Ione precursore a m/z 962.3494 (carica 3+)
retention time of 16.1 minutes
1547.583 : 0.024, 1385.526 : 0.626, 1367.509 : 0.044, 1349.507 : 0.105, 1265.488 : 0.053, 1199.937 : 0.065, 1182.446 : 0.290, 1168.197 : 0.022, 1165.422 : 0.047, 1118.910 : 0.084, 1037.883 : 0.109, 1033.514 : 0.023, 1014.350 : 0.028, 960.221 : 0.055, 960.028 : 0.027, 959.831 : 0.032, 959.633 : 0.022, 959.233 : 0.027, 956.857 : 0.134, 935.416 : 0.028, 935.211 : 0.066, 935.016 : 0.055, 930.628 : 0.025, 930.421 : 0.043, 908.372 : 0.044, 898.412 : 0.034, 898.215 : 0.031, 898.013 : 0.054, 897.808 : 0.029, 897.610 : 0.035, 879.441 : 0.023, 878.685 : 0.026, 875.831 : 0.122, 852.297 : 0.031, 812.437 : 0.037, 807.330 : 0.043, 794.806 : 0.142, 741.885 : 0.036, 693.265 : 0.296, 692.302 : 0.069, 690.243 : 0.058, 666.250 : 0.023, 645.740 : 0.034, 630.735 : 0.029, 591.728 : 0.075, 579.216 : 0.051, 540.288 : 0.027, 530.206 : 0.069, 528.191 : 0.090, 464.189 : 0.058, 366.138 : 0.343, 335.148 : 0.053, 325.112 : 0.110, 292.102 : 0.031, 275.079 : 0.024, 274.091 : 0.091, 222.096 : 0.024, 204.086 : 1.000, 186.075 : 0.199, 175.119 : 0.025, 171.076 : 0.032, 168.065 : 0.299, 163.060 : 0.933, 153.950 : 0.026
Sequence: NC[Carbamidomethyl]TDIDEC[Carbamidomethyl]R, glycosylated (about 1703 Da of glycan, composition uncertain)
Certainty: 90%
What each peak is: 168.065 = ox HexNAc-2H2O | 175.119 = y1 | 186.075 = ox HexNAc-H2O | 204.086 = ox HexNAc | 275.079 = b2 | 335.148 = y2 | 366.138 = ox HexHexNAc | 464.189 = y3 | 528.191 = ox Hex2HexNAc | 530.206 = Y2+++ | 579.216 = y4 | 591.728 = Y0++ | 692.302 = y5 | 693.265 = Y1++ | 794.806 = Y2++ | 807.330 = y6 | 875.831 = Y3++ | 908.372 = y7 | 956.857 = Y4++ | 1037.883 = Y5++ | 1182.446 = Y0 | 1385.526 = Y1

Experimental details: Proteolytic enzyme: trypsin. MS2 fragmentation method: HCD.